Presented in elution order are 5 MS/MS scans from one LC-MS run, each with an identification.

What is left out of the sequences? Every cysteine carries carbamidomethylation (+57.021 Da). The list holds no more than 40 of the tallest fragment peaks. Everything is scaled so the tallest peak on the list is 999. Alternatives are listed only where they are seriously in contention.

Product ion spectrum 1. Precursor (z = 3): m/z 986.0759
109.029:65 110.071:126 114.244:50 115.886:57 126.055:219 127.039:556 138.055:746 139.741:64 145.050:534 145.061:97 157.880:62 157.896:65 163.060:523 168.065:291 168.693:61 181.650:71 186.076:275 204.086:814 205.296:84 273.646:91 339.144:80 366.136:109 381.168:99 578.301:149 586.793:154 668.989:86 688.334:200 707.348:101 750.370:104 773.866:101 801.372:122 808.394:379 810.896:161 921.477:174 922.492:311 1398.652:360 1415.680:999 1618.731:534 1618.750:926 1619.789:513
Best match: WGHN(+1540.53)ITEFQQR
Probability correct: 0.90
Modifications: an N-glycan of composition HexNAc2Hex7 on N4 | Theoretical neutral mass: 2955.2027 Da | Error: +1.1 ppm | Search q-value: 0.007 | Residues whose order the peaks leave open: W1-G2, F8-R11
Matched peaks:
578.301,y4
707.348,y5
808.394,y6
921.477,y7
586.793,y9^2
381.168,b3
138.055,HexNAc fragment oxonium
168.065,HexNAc-2H2O oxonium
186.076,HexNAc-H2O oxonium
204.086,HexNAc oxonium
366.136,HexHexNAc oxonium
1415.680,Y0
1618.750,Y1
110.071,Imm-H

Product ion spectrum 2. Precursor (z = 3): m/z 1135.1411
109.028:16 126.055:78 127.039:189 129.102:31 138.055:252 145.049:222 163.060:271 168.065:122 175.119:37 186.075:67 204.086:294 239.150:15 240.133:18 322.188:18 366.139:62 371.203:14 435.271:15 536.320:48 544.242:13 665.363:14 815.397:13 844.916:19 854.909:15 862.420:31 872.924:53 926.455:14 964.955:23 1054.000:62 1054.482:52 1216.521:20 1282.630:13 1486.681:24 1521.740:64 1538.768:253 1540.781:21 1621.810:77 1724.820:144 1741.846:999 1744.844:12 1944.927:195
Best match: KQNNGAFN(+1864.63)ETLFR
Probability correct: 0.90
Modifications: an N-glycan of composition HexNAc2Hex9 on N8 | Theoretical neutral mass: 3402.3979 Da | Error: +1.0 ppm | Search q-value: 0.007 | Residues whose order the peaks leave open: K1-Q2, N4-N8
Matched peaks:
175.119,y1
322.188,y2
435.271,y3
536.320,y4
665.363,y5
1282.630,y11
371.203,b3
239.150,b2-H2O
240.133,b2-NH3
544.242,b10-NH3^2
138.055,HexNAc fragment oxonium
168.065,HexNAc-2H2O oxonium
186.075,HexNAc-H2O oxonium
204.086,HexNAc oxonium
366.139,HexHexNAc oxonium
1054.000,Y3^2
1538.768,Y0
1741.846,Y1
1944.927,Y2

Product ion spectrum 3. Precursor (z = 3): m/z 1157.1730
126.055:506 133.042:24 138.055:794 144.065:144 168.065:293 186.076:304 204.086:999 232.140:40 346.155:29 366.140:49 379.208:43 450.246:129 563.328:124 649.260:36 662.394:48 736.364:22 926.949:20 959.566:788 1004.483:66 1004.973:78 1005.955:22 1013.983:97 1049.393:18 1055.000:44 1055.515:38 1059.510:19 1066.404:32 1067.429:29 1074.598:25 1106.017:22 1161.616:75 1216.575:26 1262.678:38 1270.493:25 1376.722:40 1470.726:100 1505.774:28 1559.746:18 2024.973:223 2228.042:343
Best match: SSCGKENTSDPSLVIAFGR, glycosylated (about 1445 Da of glycan, composition uncertain)
Probability correct: 0.90
Matched peaks:
232.140,y2
379.208,y3
450.246,y4
563.328,y5
662.394,y6
959.566,y9
1074.598,y10
1161.616,y11
1262.678,y12
1376.722,y13
1505.774,y14
649.260,b6
1066.404,b10
1049.393,b10-NH3
138.055,HexNAc fragment oxonium
144.065,HexNAc fragment oxonium
168.065,HexNAc-2H2O oxonium
186.076,HexNAc-H2O oxonium
204.086,HexNAc oxonium
366.140,HexHexNAc oxonium
2024.973,Y0
2228.042,Y1
346.155,internal-CGK
133.042,Imm-C(cam)

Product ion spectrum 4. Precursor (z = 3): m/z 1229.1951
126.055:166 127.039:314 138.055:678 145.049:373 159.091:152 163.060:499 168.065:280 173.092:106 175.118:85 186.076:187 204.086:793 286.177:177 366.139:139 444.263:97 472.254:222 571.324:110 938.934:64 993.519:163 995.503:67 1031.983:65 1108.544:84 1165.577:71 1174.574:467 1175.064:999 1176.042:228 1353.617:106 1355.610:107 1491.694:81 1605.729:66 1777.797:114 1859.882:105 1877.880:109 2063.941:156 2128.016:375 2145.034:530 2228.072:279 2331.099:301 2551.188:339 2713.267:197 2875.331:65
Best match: TALWVATDHNMDN(+1540.53)TSTVLR
Probability correct: 0.90
Modifications: an N-glycan of composition HexNAc2Hex7 on N13 | Theoretical neutral mass: 3684.5606 Da | Error: +0.8 ppm | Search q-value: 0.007 | Residues whose order the peaks leave open: T1-A2, A6-H9, N10-D12, N13-L18
Matched peaks:
175.118,y1
1859.882,y16
173.092,b2
286.177,b3
472.254,b4
571.324,b5
995.503,b9
1355.610,b12
444.263,a4
138.055,HexNAc fragment oxonium
168.065,HexNAc-2H2O oxonium
186.076,HexNAc-H2O oxonium
204.086,HexNAc oxonium
366.139,HexHexNAc oxonium
1174.574,Y1^2
2145.034,Y0
2551.188,Y2
2713.267,Y3
2875.331,Y4
159.091,Imm-W

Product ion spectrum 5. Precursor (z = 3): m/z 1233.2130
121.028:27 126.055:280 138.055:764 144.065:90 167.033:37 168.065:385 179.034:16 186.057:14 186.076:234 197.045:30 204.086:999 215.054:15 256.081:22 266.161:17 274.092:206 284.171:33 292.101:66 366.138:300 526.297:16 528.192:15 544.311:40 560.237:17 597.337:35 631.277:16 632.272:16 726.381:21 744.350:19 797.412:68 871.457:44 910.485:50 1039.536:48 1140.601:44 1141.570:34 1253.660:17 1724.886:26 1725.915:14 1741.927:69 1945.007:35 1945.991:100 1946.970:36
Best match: GLGFN(+1954.70)LTELAEAEIHK picked at isotope +1
Probability correct: 0.90
Modifications: an N-glycan of composition HexNAc5Hex4NeuAc1 on N5 | Theoretical neutral mass: 3695.6082 Da | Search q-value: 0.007 | Residues whose order the peaks leave open: G1-N5, E13-I14, H15-K16
Matched peaks:
284.171,y2
526.297,y4
597.337,y5
726.381,y6
797.412,y7
910.485,y8
1039.536,y9
1140.601,y10
1253.660,y11
266.161,y2-H2O
138.055,HexNAc fragment oxonium
144.065,HexNAc fragment oxonium
168.065,HexNAc-2H2O oxonium
186.076,HexNAc-H2O oxonium
204.086,HexNAc oxonium
274.092,NeuAc-H2O oxonium
292.101,NeuAc oxonium
366.138,HexHexNAc oxonium
528.192,Hex2HexNAc oxonium
871.457,Y0^2
1741.927,Y0
1945.007,Y1

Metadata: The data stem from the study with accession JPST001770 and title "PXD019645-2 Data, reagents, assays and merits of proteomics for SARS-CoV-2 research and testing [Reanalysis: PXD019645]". Proteins were cut into peptides with trypsin. The measurements were made on Orbitrap Fusion Lumos.